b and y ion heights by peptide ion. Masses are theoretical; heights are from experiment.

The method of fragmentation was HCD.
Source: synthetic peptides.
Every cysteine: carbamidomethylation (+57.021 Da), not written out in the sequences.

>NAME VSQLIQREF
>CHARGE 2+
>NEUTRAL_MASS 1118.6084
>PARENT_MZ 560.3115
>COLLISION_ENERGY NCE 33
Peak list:
[166.086,0.104] <y1>
[187.108,0.098] <b2>
[315.166,0.142] <b3>
[346.690,0.017] <y5++>
[428.250,0.107] <b4>
[451.230,0.239] <y3>
[541.334,0.013] <b5>
[579.289,0.655] <y4>
[692.373,1.000] <y5>
[805.457,0.880] <y6>
[825.494,0.025] <b7>
[933.515,0.332] <y7>
[954.537,0.024] <b8>
[1020.547,0.374] <y8>

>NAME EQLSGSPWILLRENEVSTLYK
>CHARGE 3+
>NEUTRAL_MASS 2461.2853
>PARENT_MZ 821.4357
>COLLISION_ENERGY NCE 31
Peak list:
[147.113,0.135] <y1>
[258.108,0.582] <b2>
[310.176,0.390] <y2>
[371.193,0.074] <b3>
[423.260,0.101] <y3>
[458.225,0.009] <b4>
[524.308,0.084] <y4>
[602.278,0.006] <b6>
[611.340,0.149] <y5>
[619.822,0.041] <y10++>
[676.364,0.072] <y11++>
[710.408,0.076] <y6>
[732.906,0.184] <y12++>
[755.407,0.010] <b13++>
[789.448,0.123] <y13++>
[839.451,0.026] <y7>
[882.488,0.083] <y14++>
[931.015,0.780] <y15++>
[953.494,0.030] <y8>
[974.531,0.168] <y16++>
[1003.041,0.529] <y17++>
[1046.557,1.000] <y18++>
[1082.536,0.020] <y9>
[1103.099,0.523] <y19++>
[1158.597,0.021] <b20++>
[1238.638,0.025] <y10>
[1351.722,0.018] <y11>
[1464.806,0.030] <y12>

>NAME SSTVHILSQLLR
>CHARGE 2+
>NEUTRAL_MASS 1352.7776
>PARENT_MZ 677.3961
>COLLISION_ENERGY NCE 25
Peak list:
[175.119,0.164] <y1>
[276.119,0.085] <b3>
[288.203,0.043] <y2>
[375.187,0.114] <b4>
[401.287,0.046] <y3>
[490.306,0.864] <y8++>
[512.246,0.463] <b5>
[529.346,0.088] <y4>
[539.840,0.295] <y9++>
[590.364,0.241] <y10++>
[616.378,0.430] <y5>
[625.330,0.541] <b6>
[633.880,0.041] <y11++>
[729.462,1.000] <y6>
[738.414,0.216] <b7>
[825.446,0.031] <b8>
[842.546,0.701] <y7>
[953.505,0.038] <b9>
[979.605,0.808] <y8>
[1066.589,0.046] <b10>
[1078.673,0.047] <y9>
[1179.673,0.113] <b11>